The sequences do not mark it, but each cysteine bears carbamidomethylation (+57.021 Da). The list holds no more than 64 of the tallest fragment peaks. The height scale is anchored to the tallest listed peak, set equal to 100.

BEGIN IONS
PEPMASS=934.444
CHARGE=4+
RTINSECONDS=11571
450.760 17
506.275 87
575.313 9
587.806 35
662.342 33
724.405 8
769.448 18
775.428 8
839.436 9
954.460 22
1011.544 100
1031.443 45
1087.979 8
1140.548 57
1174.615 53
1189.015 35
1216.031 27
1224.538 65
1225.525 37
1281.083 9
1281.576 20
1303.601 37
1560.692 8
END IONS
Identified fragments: y6 = 724.405; y7 +D = 839.436; y8 +D = 954.460; y9 +W = 1140.548; y10 +Y = 1303.601; y12 +EQ = 1560.692; y17^2+ = 1031.443; y18^2+ +L = 1087.979; y20^2+ +SD = 1189.015; y21^2+ +A = 1224.538; y22^2+ +I = 1281.083; b7 = 769.448; b9 +NQ = 1011.544; b9^2+ = 506.275; b10 +Y = 1174.615; b10^2+ = 587.806; y21-NH3^2+ = 1216.031; y22^2+ isotope = 1281.576
Possible identities:
1. LAIKEDVNQYIASDLSNDGQEQYWDDEGHLLR (90%)
Modifications: none
Chemical formula: C162H244N44O58
Calculated monoisotopic mass: 3733.7496 Da
Explained intensity: 86%
Bonds covered: 13 of 31
Protein match: Uncharacterized protein (PP_3699, Q88GM2)
Location: 352-383
Measured neutral mass: 3733.747 Da
Order not fixed by the main ion series: L1-V7, N8-Q9, S13-D14, S16-Q20, E21-Q22, E27-R32

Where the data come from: Organism: Pseudomonas putida KT2440. Enzymatic digestion was performed using trypsin. Instrument | LTQ Orbitrap XL.